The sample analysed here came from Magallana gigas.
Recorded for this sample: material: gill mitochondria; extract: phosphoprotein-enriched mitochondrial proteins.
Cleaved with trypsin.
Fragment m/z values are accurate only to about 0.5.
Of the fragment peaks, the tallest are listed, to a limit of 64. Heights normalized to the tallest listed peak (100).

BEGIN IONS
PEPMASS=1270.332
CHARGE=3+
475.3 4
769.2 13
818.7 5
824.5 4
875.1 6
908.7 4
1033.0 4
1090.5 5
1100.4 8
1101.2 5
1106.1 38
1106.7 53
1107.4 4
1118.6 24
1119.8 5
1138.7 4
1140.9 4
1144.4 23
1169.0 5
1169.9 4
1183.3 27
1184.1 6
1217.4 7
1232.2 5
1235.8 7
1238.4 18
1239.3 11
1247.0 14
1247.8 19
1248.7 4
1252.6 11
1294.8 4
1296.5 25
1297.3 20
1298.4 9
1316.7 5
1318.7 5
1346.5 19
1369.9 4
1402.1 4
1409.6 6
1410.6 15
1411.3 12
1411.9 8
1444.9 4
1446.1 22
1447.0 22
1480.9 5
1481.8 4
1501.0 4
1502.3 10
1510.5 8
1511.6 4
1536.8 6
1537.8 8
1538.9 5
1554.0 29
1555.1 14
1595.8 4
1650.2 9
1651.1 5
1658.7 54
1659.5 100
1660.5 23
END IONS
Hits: {"DYTLPLSQAEVVQEGNDVTLVGWGTQ(deam)VHVLLEVAK": 0.85}
Modifications: deamidation on Q26 | Chemical formula: C171H270N42O56 | Explained intensity: 45% | Cleavages seen: 16 of 34 | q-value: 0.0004 | Observed mass: 3807.974 Da
Ions assigned: 475.3 b4-H2O | 908.7 y8 | 1033.0 y19²⁺ | 1100.4 y31-H2O³⁺ or b10-H2O | 1106.7 y31³⁺ | 1144.4 y32³⁺ | 1183.3 y22²⁺ | 1232.2 y34³⁺ | 1238.4 y23-H2O²⁺ | 1247.0 y23²⁺ | 1294.8 y12 | 1296.5 y24²⁺ | 1316.7 b12 | 1346.5 y25²⁺ | 1410.6 y26²⁺ | 1444.9 b13 | 1446.1 y27²⁺ | 1480.9 y13 | 1481.8 y13 13C | 1510.5 y28²⁺ | 1537.8 y14 | 1538.9 y14 13C | 1554.0 y29²⁺ | 1658.7 y31²⁺